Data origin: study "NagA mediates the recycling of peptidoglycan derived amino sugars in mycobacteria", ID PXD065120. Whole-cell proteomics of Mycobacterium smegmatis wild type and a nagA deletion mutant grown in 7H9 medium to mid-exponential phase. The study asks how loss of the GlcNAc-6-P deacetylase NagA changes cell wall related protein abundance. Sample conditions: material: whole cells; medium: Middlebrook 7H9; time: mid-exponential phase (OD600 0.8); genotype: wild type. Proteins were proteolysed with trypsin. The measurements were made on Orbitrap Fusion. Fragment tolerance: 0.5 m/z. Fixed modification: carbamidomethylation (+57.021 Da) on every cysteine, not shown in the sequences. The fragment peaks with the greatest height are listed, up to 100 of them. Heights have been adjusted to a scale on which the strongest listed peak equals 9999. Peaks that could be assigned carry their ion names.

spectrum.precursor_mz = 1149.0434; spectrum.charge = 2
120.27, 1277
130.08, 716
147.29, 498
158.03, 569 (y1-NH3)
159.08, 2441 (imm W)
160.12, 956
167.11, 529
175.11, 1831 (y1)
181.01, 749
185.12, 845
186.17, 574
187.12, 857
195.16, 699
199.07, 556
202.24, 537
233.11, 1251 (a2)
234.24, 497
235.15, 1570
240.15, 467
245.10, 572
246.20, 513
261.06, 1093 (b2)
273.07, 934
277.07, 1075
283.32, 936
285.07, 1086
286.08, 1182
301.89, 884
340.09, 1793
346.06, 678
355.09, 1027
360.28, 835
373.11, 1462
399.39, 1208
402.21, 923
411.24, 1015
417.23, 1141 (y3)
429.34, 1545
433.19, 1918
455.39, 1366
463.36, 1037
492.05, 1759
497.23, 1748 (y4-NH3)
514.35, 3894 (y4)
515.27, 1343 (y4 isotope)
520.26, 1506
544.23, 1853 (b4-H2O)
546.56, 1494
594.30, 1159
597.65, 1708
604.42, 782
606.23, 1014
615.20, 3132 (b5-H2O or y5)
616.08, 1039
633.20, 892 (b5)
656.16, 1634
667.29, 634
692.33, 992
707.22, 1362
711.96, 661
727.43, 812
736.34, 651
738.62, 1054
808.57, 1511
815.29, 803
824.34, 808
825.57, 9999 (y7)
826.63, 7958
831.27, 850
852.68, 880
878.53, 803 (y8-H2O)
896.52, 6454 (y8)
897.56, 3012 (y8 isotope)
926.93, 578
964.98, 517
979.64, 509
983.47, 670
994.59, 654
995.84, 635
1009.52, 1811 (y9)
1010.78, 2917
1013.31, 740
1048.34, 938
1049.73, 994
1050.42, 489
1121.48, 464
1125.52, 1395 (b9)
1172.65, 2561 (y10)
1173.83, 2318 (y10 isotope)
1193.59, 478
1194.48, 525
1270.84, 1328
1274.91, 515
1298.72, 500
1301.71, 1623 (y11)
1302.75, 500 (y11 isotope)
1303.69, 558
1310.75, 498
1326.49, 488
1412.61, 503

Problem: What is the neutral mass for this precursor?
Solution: Neutral mass: 2296.072 Da; formula: (m/z − 1.00728) × 2.

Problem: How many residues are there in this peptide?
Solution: Its length is 19 residues.

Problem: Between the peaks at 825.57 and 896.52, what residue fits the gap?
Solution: They sit 70.95 apart, and that matches alanine (A) (residue mass 71.04).

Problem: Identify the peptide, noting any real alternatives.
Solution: EMWDAFSEEYLAPITPLER (near certain, 99%)

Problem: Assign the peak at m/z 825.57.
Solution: The ion y7 gives the peak at m/z 825.57; it corresponds to the last 7 residues (PITPLER), charge 1+.

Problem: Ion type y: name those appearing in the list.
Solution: y1, y3, y4, y7, y8, y9, y10 and y11.

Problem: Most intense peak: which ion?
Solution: The ion y7 gives the peak at m/z 825.57; it corresponds to the last 7 residues (PITPLER), charge 1+.

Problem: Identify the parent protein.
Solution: 2-isopropylmalate synthase (leuA, I7GGA0), residues 474 to 492.